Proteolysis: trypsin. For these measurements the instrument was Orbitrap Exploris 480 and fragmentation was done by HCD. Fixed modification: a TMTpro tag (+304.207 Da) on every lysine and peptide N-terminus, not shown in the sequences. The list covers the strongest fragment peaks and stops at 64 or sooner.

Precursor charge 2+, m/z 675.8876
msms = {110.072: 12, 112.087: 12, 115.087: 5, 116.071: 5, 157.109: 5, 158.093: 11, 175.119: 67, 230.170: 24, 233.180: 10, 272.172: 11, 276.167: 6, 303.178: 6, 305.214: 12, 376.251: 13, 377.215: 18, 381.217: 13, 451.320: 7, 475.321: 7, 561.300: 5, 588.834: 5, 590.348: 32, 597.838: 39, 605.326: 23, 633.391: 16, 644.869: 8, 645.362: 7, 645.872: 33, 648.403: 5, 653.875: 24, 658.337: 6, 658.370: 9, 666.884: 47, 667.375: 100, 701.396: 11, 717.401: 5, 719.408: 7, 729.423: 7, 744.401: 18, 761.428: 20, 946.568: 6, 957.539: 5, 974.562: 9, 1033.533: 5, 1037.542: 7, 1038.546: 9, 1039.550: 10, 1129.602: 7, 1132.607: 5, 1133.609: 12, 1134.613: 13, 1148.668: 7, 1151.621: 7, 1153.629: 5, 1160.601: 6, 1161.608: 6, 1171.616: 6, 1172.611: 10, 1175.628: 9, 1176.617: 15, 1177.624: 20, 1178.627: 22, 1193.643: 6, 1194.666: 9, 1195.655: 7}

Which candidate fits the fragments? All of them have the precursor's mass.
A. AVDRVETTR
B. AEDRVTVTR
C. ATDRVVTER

Best fit: A

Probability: 0.99
Fragment matches:
imm R-17	112.087
y1-18	157.109
y1-17	158.093
y1	175.119
y2	276.167
whole tag	305.214
b1	376.251
y3	377.215
y6^2	381.217
b2	475.321
b8^2	588.834
b3	590.348
y5	605.326
precursor-18^2	666.884
precursor-17^2	667.375
b4-17	729.423
y6-17	744.401
y6	761.428
a6	946.568
b6-17	957.539
b6	974.562